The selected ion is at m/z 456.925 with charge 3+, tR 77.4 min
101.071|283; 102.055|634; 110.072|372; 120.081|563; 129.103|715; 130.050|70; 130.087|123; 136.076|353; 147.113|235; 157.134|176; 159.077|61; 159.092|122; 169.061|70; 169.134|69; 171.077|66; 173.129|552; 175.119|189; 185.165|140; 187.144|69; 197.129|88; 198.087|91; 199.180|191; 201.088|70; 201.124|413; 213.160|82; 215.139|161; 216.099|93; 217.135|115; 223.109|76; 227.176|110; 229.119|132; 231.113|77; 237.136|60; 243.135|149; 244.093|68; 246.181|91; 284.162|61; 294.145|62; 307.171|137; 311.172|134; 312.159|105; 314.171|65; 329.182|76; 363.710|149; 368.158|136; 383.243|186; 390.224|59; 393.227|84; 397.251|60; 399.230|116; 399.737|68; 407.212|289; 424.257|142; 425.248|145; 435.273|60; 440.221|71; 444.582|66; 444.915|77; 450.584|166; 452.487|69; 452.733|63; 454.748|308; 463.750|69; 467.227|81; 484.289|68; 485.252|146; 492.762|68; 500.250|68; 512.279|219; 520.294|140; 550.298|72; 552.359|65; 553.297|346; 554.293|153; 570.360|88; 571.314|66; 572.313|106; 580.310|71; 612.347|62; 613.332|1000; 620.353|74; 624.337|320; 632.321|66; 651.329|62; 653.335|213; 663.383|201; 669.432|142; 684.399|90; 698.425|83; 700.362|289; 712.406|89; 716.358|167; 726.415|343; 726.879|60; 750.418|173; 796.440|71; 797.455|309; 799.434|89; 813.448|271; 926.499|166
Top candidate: QSLLEALTEHVK at M+1
Reliability: very likely, 90%
PTMs: none; Chemical formula: C60H102N16O20; Backbone bonds with an ion: 11 of 11; Neutral mass: 1367.753 Da (M+1 peak); Order taken from the database: none
Labelled peaks: 613.332 -> y5 | 129.103 -> y1-H2O | 102.055 -> immonium E | 110.072 -> immonium H | 553.297 -> b5-H2O | 726.415 -> y6 | 624.337 -> b6-H2O | 797.455 -> y7 | 454.748 -> y8-H2O²⁺ | 101.071 -> a1 | 147.113 -> y1 | 512.279 -> y4 | 383.243 -> y3 | 926.499 -> y8 | 450.584 -> precursor-H2O³⁺ | 363.710 -> y6²⁺ | 424.257 -> b4-H2O | 520.294 -> y9²⁺ | 307.171 -> y5²⁺ | 368.158 -> int TEH | 311.172 -> b3-H2O | 130.087 -> y1-NH3 | 399.230 -> y7²⁺ | 572.313 -> b5 iso1 | 312.159 -> b3-NH3 | 216.099 -> b2 | 198.087 -> b2-H2O | 246.181 -> y2 | 467.227 -> int TEHV | 329.182 -> b3 | 620.353 -> y11²⁺ | 463.750 -> y8²⁺ | 571.314 -> b5 | 314.171 -> int LEA | 390.224 -> y7-H2O²⁺

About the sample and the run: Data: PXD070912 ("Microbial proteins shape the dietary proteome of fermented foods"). Conditions of this sample: material: tempeh; extract: SDS lysate, S-Trap tryptic peptides. Protease: trypsin. Instrument: Orbitrap Exploris 480; fragmentation: HCD.